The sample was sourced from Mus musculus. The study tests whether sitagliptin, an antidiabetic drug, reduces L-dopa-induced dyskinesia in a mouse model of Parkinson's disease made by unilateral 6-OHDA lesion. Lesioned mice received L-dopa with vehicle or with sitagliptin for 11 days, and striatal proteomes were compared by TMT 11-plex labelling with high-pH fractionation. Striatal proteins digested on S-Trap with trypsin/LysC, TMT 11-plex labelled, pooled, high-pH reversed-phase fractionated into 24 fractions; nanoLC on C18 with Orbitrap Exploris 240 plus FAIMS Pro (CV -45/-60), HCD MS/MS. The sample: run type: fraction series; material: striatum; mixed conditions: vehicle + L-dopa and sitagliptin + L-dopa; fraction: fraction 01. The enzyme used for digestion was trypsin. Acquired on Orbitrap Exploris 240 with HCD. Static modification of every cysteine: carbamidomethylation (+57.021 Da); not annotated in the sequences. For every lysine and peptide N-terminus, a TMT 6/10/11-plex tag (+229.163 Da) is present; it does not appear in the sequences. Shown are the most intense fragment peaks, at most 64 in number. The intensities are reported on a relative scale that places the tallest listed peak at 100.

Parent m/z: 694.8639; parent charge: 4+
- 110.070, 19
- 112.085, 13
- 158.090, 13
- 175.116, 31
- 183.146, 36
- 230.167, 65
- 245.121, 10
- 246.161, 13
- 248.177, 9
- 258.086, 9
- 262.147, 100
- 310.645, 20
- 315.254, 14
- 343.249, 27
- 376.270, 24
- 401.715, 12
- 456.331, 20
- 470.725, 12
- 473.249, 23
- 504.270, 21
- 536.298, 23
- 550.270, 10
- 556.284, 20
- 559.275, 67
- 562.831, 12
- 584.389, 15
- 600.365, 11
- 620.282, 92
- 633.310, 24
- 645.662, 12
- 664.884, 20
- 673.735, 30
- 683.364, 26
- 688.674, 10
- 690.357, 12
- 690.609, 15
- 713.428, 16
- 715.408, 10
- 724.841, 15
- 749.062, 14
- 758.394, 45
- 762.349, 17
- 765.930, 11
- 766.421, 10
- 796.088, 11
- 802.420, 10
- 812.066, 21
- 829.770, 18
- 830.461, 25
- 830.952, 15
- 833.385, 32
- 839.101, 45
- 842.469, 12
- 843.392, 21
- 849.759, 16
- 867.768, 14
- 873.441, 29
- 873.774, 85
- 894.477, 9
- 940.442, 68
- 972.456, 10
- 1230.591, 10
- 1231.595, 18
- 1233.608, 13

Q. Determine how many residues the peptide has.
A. The peptide is 19 residues long.

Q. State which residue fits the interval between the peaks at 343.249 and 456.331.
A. The interval measures 113.082 and matches leucine or isoleucine (L/I), residue mass 113.084.

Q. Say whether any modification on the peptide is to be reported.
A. None to report.

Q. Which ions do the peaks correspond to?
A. 175.116 y1, 262.147 y2, 504.270 y4, 633.310 y5, 762.349 y6, 833.385 y7, 559.275 y9(2+), 724.841 y12(2+), 645.662 y14(3+), 688.674 y15(3+), 812.066 y18(3+), 343.249 b1, 456.331 b2, 584.389 b3, 713.428 b4, 842.469 b5, 600.365 b6(2+), 664.884 b7(2+), 715.408 b8(2+), 765.930 b9(2+), 894.477 b11(2+), 758.394 b15(3+), 796.088 b16(3+), 839.101 b17(3+), 158.090 y1-NH3, 245.121 y2-NH3, 972.456 y8-NH3, 550.270 y9-H2O(2+), 315.254 a1, 690.357 precursor-H2O(4+), 690.609 precursor-NH3(4+), 112.085 immonium R-NH3, 230.167 whole tag

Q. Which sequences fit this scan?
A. LIQEEKETTEQRAEELESR
Assignment confidence: 99%
Not ruled out: none found

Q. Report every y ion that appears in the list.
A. y1, y2, y4, y5, y6, y7, y9, y12, y14, y15 and y18.